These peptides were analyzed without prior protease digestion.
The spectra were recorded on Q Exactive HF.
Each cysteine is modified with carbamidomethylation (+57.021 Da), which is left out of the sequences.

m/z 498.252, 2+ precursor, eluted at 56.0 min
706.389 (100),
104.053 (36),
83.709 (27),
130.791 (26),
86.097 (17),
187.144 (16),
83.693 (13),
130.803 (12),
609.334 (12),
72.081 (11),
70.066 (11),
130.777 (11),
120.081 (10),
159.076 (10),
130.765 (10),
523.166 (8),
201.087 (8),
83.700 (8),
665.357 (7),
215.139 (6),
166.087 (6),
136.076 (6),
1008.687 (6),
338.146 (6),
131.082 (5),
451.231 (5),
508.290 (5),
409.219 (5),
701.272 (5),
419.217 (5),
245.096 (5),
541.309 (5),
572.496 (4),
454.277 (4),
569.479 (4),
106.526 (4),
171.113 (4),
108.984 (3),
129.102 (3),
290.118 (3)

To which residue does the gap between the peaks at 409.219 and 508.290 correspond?
A gap of 99.071 fits valine (V), residue mass 99.068.

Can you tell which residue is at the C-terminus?
Phenylalanine (F).

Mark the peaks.
166.087 (y(1)) | 409.219 (y(3)) | 508.290 (y(4)) | 609.334 (y(5)) | 706.389 (y(6)) | 419.217 (y(7)++) | 159.076 (b(2)) | 290.118 (b(3)) | 131.082 (a(2)) | 454.277 (internal PTVR) | 541.309 (internal PTVRS) | 70.066 (imm P) | 72.081 (imm V) | 104.053 (imm M) | 120.081 (imm F)

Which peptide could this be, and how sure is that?
SAMPTVRSF
Reliability: 99%

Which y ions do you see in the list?
y1, y3, y4, y5, y6 and y7.